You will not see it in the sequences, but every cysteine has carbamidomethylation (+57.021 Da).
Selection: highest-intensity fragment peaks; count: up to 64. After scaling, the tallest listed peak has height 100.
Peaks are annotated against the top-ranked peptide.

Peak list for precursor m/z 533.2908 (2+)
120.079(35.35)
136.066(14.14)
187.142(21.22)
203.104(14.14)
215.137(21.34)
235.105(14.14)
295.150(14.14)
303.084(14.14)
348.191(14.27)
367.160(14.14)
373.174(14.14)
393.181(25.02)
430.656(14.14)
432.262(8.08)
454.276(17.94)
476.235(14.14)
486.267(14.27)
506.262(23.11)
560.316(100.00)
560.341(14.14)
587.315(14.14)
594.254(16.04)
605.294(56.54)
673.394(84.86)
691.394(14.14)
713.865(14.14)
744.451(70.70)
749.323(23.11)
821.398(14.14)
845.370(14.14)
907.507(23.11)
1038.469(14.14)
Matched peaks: y4 432.262, y6 560.316, y7 673.394, y8 744.451, y9 907.507, b4 393.181, b5 506.262, y5-NH3 486.267
Sequences that fit:
* SAYALGASLGR: 0.99
PTMs: none
Elemental formula: C46H76N14O15
Calculated mass: 1064.5615 Da
Matched intensity: 45%
Bond coverage: 5 of 10
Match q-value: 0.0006
Protein: FKBP-type peptidyl-prolyl cis-trans isomerase FkpA (fkpA, P65765)
Residues: 48-58
Species: Escherichia coli
Measured neutral mass: 1064.567 Da

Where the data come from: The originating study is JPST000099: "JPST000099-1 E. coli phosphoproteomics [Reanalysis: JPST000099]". The sample was prepared from Escherichia coli. Recorded for this sample: extract: phosphopeptide enrichment. Protein cleavage by trypsin. The mass spectrometer was TripleTOF 5600.